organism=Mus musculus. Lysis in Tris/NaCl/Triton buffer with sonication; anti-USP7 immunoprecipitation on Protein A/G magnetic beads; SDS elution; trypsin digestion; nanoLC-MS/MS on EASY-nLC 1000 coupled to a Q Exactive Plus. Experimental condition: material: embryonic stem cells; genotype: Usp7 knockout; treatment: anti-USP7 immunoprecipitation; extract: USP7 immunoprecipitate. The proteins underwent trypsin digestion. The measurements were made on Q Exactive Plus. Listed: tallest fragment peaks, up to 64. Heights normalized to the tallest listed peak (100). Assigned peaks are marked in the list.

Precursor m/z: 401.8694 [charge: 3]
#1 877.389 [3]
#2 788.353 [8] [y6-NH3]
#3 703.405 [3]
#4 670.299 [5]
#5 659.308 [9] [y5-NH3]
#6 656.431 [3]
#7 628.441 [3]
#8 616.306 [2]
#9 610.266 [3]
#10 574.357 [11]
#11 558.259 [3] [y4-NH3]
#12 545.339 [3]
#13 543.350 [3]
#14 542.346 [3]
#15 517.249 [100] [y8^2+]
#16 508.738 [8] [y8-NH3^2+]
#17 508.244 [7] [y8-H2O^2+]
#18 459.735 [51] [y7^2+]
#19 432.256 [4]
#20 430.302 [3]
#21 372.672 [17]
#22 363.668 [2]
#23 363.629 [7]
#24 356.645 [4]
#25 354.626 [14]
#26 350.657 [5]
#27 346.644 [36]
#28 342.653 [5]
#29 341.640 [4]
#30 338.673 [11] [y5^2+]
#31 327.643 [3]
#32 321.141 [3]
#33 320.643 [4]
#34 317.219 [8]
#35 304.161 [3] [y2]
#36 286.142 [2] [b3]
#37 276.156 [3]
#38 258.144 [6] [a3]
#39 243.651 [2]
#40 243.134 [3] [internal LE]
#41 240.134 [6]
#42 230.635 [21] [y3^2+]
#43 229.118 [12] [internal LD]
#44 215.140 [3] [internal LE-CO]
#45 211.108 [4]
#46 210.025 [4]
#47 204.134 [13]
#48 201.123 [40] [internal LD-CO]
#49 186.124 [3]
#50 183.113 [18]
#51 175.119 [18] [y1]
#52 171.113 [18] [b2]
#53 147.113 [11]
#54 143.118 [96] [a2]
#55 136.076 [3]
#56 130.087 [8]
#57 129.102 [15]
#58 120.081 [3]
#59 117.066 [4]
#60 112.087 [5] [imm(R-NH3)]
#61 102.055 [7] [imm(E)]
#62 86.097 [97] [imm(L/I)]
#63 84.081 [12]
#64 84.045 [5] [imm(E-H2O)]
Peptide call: GLDLETDRER
ID confidence: near certain
Formula: C48H82N16O20
Calculated mass: 1202.5891 Da
Precursor error: -2.3 ppm
Matched intensity: 66%
Organism: Mus musculus
Order not shown by the fragments: G1-L2, L4-E5, T6-D7